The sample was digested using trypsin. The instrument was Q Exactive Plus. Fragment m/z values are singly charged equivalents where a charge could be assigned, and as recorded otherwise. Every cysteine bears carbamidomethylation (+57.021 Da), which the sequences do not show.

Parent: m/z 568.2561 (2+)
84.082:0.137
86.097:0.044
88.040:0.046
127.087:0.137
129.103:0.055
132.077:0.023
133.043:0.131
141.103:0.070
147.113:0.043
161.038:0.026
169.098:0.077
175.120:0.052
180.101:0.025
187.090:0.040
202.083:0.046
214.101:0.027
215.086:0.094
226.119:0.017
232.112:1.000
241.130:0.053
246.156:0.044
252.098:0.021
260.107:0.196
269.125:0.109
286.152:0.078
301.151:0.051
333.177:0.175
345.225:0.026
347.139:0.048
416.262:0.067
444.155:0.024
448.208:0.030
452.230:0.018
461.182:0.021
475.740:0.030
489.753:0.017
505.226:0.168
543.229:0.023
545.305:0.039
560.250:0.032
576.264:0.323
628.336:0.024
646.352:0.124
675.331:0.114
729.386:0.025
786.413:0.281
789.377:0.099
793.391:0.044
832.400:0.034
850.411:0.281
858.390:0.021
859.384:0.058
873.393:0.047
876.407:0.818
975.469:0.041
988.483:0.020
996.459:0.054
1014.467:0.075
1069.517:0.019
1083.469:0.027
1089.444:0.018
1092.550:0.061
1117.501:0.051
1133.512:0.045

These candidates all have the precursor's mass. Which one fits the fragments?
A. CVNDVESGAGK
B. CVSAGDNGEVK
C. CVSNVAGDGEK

C

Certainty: 0.99
Labelled peaks: 147.113 = y1 | 333.177 = y3 | 448.208 = y4 | 505.226 = y5 | 576.264 = y6 | 675.331 = y7 | 789.377 = y8 | 876.407 = y9 | 975.469 = y10 | 260.107 = b2 | 347.139 = b3 | 461.182 = b4 | 560.250 = b5 | 129.103 = y1-H2O | 858.390 = y9-H2O | 859.384 = y9-NH3 | 444.155 = b4-NH3 | 543.229 = b5-NH3 | 133.043 = a1 | 232.112 = a2 | 202.083 = int. SN | 301.151 = int. VSN | 84.082 = K-NH3 immonium | 88.040 = D immonium